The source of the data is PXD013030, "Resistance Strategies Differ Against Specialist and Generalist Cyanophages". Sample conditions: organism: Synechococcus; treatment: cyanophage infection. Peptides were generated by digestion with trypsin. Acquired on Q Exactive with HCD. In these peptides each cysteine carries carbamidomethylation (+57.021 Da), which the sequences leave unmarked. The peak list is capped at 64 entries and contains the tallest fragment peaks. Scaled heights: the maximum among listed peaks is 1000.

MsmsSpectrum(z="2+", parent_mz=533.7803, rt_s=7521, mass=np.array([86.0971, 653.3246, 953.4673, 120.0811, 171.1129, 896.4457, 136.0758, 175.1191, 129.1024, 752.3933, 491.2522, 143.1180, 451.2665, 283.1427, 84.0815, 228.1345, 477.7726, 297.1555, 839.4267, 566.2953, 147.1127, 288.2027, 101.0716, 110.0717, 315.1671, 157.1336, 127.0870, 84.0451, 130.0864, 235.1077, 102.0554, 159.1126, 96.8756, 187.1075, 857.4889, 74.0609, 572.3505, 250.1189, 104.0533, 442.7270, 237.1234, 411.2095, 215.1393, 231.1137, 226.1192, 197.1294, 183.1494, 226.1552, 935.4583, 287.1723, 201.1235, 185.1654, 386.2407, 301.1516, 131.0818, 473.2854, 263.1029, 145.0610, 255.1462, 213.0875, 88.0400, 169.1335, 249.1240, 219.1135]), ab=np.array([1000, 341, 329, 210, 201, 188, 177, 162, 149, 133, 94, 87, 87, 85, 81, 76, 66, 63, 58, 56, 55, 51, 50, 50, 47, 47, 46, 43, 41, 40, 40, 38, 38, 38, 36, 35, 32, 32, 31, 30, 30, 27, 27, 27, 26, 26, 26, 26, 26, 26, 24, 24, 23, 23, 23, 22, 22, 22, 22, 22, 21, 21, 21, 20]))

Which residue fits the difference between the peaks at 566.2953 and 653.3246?
The match is serine (S): gap 87.0293, residue mass 87.0320.

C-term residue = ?
Arginine, symbol R.

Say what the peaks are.
y(1) = 175.12, y(2) = 288.20, y(3) = 451.27, y(4) = 566.30, y(5) = 653.32, y(6) = 752.39, y(7) = 839.43, y(8) = 896.45, y(9) = 953.47, b(2) = 171.11, b(3) = 228.13, b(4) = 315.17, y(7)-H2O++ = 411.21, y(9)-H2O = 935.46, b(4)-H2O = 297.16, a(2) = 143.12, a(4) = 287.17, GS internal = 145.06, SV-CO internal = 159.11, SV internal = 187.11, GGSV internal = 301.15, L/I immonium = 86.10, D immonium = 88.04, Y immonium = 136.08

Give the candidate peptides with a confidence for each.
{"LGGSVSDYIR": "99%"}

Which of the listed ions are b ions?
b2, b3 and b4.

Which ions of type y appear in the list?
y1, y2, y3, y4, y5, y6, y7, y8 and y9.